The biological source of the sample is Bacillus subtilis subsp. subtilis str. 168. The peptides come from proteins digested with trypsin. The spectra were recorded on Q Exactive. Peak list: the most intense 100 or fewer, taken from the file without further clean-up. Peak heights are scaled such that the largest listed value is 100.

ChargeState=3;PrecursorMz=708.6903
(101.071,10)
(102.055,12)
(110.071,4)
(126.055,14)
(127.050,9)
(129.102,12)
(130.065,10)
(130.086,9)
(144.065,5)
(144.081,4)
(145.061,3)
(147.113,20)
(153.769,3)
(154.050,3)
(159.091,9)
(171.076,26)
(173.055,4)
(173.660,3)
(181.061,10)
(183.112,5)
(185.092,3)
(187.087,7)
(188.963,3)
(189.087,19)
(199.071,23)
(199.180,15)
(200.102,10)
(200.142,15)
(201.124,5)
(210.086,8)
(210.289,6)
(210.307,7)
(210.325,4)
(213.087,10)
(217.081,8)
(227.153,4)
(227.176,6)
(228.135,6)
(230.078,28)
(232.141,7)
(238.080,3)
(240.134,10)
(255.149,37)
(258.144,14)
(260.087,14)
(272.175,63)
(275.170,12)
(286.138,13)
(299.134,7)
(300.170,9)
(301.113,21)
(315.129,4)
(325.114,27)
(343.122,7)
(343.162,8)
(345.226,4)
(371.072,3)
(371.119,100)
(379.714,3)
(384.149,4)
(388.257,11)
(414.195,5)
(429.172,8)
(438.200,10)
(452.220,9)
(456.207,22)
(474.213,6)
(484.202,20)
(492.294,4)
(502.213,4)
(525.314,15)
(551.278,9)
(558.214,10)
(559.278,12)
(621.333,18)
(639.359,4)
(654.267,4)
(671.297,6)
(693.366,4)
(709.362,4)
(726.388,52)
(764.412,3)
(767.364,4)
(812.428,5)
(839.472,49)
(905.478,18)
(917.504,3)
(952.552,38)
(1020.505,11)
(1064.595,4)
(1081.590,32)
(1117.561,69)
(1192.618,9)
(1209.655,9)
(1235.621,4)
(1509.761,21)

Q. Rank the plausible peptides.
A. ESGDLINDAQELISNHLQK (secure, 99%)

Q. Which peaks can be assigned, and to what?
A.
101.071 → imm Q
102.055 → a1
110.071 → imm H
129.102 → y1-H2O
130.086 → y1-NH3
147.113 → y1
189.087 → a2
199.071 → b2-H2O
217.081 → b2
258.144 → y2-NH3
260.087 → internal SGD
275.170 → y2
286.138 → internal GDL
301.113 → internal NDA
315.129 → internal DAQ
343.162 → internal IND
371.119 → b4-H2O
388.257 → y3
414.195 → internal INDA
429.172 → internal NDAQ
484.202 → b5-H2O
502.213 → b5
525.314 → y4
639.359 → y5
726.388 → y6
839.472 → y7
952.552 → y8
1081.590 → y9
1192.618 → y10-NH3
1209.655 → y10
1509.761 → y13